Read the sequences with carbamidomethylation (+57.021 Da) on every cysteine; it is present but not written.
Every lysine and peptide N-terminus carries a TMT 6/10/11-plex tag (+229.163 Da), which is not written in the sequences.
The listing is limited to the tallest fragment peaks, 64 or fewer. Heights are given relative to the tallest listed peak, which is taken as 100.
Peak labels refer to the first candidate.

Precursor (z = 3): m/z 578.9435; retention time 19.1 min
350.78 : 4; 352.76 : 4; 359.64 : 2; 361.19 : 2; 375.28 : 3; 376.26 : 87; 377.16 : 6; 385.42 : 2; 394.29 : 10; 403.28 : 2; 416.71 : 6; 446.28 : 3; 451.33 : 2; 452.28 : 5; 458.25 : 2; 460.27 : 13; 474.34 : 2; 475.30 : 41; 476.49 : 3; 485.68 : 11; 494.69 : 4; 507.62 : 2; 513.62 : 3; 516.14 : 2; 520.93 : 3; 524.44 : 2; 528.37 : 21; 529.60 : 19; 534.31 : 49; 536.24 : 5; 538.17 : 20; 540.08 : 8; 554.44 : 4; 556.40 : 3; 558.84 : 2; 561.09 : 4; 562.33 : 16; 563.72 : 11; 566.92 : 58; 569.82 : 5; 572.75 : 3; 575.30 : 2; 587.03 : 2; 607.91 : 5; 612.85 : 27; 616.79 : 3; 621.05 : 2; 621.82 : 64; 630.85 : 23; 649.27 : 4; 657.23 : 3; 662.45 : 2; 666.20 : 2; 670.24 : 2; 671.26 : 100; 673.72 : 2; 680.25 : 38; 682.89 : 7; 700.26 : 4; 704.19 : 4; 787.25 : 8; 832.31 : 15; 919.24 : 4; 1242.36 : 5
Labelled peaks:
y1	376.26
y2	475.30
y3	562.33
y4	649.27
y6²⁺	452.28
y7²⁺	516.14
b2	446.28
b3	575.30
b4	704.19
b5	832.31
b5²⁺	416.71
b6²⁺	460.27
b9²⁺	630.85
b10²⁺	680.25
y2-NH3	458.25
y5-H3PO4²⁺	359.64
y6-H3PO4²⁺	403.28
b7-H3PO4²⁺	494.69
b8-H3PO4²⁺	538.17
b9-H2O²⁺	621.82
b10-H2O²⁺	671.26
y1 M+1	377.16
y2 M+1	476.49
Possible sequences:
- SEEEQSS(ph)SSVK - 0.95
Precursor error: -2.3 ppm
Protein: Heterogeneous nuclear ribonucleoproteins C1/C2 (HNRNPC, P07910)
Precursor neutral mass: 1733.809 Da
Stretches of unproven order: S1-E2

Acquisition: The sample material stems from Homo sapiens. Recorded for this sample: strain: HEK293T; material: cells; extract: phosphopeptide enrichment (Fe-NTA); fraction: 1. Protease used: trypsin. Run on Orbitrap Fusion Lumos, fragmented with CID. The fragment scans are low resolution (about ±0.5 m/z).